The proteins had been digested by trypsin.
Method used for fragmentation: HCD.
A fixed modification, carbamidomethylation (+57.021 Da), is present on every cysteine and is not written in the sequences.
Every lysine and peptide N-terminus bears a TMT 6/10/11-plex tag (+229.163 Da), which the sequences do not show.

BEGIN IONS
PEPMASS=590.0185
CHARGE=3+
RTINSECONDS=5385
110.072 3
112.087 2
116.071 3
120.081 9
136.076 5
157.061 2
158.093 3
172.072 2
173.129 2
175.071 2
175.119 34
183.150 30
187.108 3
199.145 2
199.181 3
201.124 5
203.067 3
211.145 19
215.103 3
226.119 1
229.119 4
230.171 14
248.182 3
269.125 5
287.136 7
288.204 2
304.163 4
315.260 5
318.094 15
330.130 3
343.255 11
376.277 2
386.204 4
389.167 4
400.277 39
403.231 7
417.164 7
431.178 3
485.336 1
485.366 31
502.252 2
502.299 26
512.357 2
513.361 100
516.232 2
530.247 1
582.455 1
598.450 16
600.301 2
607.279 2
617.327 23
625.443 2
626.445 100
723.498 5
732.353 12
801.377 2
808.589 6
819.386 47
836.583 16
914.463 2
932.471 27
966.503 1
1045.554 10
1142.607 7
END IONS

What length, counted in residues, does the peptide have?
Peptide length = 14 residues.

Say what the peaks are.
y1 +R = 175.119, y2 +E = 304.163, y3 +V = 403.231, y4 +V = 502.299, y5 +D = 617.327, y6 +D = 732.353, y7 +S = 819.386, y8 +I = 932.471, y9 +L = 1045.554, y10 +P = 1142.607, b1 +I = 343.255, b2 +G = 400.277, b3 +L = 513.361, b4 +I = 626.445, b5 +P = 723.498, b6 +L = 836.583, y1-NH3 = 158.093, y2-NH3 = 287.136, y3-NH3 = 386.204, y5-NH3 = 600.301, y7-H2O = 801.377, y8-H2O = 914.463, a1 = 315.260, a3 = 485.366, a4 = 598.450, a6 = 808.589, internal IS-CO = 173.129, internal SD-CO = 175.071, internal IP-CO = 183.150, internal DV-CO = 187.108, internal VV = 199.145, internal IS = 201.124, internal SD = 203.067, internal IP = 211.145, internal DV = 215.103, internal VE = 229.119, internal SDD = 318.094, internal DDV = 330.130, internal SDDV = 417.164, internal ISDD = 431.178, imm(R-NH3) = 112.087, intact tag = 230.171

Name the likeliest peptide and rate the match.
IGLIPLISDDVVER
ID confidence: 0.99
Next best: nothing close

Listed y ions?
y1, y2, y3, y4, y5, y6, y7, y8, y9 and y10.

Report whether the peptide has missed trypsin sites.
No site was missed.

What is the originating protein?
DNA-directed RNA polymerase II subunit RPB3 (Polr2C, O97183), residues 68 to 81.

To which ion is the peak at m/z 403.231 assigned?
The peak at m/z 403.231 comes from y3, that is, the last 3 residues (VER), charge 1+.